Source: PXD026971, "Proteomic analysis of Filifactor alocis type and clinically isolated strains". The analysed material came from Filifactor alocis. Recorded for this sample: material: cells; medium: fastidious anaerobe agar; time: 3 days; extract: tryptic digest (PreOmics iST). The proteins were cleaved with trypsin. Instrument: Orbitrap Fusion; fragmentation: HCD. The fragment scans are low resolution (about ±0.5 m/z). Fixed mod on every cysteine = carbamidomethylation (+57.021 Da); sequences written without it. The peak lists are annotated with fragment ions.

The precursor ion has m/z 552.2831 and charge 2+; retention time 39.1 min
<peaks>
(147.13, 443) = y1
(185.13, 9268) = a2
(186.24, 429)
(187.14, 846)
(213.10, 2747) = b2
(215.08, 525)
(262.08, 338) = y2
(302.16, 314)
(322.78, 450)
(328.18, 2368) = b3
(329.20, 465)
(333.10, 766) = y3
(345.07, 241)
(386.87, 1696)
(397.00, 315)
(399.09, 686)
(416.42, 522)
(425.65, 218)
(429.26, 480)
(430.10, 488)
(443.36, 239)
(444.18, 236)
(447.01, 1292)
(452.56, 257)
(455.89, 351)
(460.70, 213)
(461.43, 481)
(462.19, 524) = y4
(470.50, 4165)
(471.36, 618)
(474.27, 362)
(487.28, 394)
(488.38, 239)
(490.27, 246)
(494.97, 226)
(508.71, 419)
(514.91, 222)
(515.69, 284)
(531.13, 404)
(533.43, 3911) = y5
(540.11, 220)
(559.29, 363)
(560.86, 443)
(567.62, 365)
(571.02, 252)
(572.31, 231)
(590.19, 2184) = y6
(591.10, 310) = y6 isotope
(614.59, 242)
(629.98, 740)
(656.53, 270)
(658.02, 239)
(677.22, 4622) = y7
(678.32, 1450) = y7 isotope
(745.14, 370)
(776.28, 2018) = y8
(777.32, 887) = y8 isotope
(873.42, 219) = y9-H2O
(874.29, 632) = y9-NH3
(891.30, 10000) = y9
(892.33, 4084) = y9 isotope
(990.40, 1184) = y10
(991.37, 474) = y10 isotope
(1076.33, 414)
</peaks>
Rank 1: LVDVSGAEADK
Est. probability: 99%
Modifications: none | Monoisotopic mass: 1102.5506 Da | Mass error: +0.9 ppm | Intensity explained: 68% | Cleavages seen: 10 of 10 | Protein: TRAP transporter solute receptor, TAXI family (HMPREF0389_00704, D6GPT1) | Protein positions: 232-242 | Neutral mass: 1102.552 Da | Stretches of unproven order: none